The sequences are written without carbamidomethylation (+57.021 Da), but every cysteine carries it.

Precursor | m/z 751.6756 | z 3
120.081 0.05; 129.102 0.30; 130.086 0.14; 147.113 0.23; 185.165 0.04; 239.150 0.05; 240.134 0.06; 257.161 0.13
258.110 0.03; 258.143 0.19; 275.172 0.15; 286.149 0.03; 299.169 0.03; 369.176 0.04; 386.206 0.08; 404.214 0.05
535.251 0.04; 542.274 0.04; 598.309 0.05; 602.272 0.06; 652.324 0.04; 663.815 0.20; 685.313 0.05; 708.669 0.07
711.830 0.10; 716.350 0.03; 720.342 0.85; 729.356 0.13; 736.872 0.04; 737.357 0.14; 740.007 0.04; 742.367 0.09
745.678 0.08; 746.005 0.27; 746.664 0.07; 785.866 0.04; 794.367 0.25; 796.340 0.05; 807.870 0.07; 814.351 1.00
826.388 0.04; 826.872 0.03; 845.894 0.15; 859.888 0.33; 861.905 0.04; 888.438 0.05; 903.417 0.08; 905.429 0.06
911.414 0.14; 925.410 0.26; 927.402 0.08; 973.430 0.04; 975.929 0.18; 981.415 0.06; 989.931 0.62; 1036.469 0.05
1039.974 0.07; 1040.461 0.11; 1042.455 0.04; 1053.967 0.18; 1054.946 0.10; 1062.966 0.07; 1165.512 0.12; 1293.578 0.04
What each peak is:
- 147.113: y1
- 275.172: y2
- 404.214: y3
- 535.251: y4
- 927.402: y7
- 720.342: y11++
- 826.388: y13++
- 861.905: y14++
- 708.669: y17+++
- 286.149: b2
- 602.272: b5
- 814.351: b7
- 542.274: b9++
- 663.815: b11++
- 737.357: b12++
- 794.367: b13++
- 859.888: b14++
- 925.410: b15++
- 989.931: b16++
- 1053.967: b17++
- 129.102: y1-H2O
- 130.086: y1-NH3
- 257.161: y2-H2O
- 258.143: y2-NH3
- 386.206: y3-H2O
- 711.830: y11-NH3++
- 975.929: y16-NH3++
- 796.340: b7-H2O
- 785.866: b13-NH3++
- 981.415: b16-NH3++
- 745.678: p-H2O+++
- 746.005: p-NH3+++
- 258.110: EQ internal
- 120.081: immonium F
Best hit: ERNMAPDLRQDFNMMEQK, firm
PTMs: none | Formula: C92H149N29O31S3 | Error: -3.8 ppm | Cleavages seen: 13 of 17 | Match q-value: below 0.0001 | Precursor neutral mass: 2252.005 Da | Stretches of unproven order: N3-M4, P6-D7, L8-R9, Q10-D11

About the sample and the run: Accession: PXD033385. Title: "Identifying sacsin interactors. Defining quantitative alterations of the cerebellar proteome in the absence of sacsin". Species in the dataset: Homo sapiens and Mus musculus. Experimental condition: strain: C57BL/6; material: cerebellum; genotype: Sacs knockout; extract: whole tissue lysate (8 M urea); method: Orbitrap Exploris 480. The proteins underwent trypsin digestion. The fragmentation method was HCD.